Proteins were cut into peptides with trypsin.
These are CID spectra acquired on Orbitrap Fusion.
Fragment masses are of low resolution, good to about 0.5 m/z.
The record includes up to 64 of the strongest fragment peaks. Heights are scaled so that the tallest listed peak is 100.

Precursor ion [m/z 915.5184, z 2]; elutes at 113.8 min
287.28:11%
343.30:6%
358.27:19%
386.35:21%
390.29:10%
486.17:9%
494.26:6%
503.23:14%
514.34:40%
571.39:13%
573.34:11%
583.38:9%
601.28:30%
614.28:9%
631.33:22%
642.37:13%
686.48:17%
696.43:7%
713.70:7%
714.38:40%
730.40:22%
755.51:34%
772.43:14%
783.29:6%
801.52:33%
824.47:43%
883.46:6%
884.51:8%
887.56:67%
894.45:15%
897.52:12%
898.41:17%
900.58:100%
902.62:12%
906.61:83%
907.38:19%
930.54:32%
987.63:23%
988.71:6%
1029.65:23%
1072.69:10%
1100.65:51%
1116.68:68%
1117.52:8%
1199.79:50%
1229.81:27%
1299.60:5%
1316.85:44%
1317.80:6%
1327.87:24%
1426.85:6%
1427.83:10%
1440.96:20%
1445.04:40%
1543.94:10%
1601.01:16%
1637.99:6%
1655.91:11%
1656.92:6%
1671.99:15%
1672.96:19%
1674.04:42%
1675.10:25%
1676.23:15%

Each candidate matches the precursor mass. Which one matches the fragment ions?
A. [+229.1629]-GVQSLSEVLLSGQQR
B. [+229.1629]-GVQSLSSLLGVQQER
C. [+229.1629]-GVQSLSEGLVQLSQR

(C)
Counting the matched b and y ions gives 16 for A, 14 for B and 25 for C.

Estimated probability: 99%
Assignments:
390.29 → y3+
503.23 → y4+
631.33 → y5+
730.40 → y6+
900.58 → y8+
1029.65 → y9+
1116.68 → y10+
1229.81 → y11+
1316.85 → y12+
1445.04 → y13+
1543.94 → y14+
772.43 → y14++
287.28 → b1+
386.35 → b2+
514.34 → b3+
601.28 → b4+
714.38 → b5+
801.52 → b6+
930.54 → b7+
987.63 → b8+
1100.65 → b9+
1199.79 → b10+
1327.87 → b11+
1440.96 → b12+
1655.91 → b14+
883.46 → y8-NH3+
1426.85 → y13-H2O+
1427.83 → y13-NH3+
583.38 → b4-H2O+
696.43 → b5-H2O+
1637.99 → b14-H2O+
358.27 → a2+
573.34 → a4+
686.48 → a5+
902.62 → a7+
1072.69 → a9+
906.61 → prec-H2O++
988.71 → b8+ isotope
1117.52 → y10+ isotope
1317.80 → y12+ isotope
1656.92 → b14+ isotope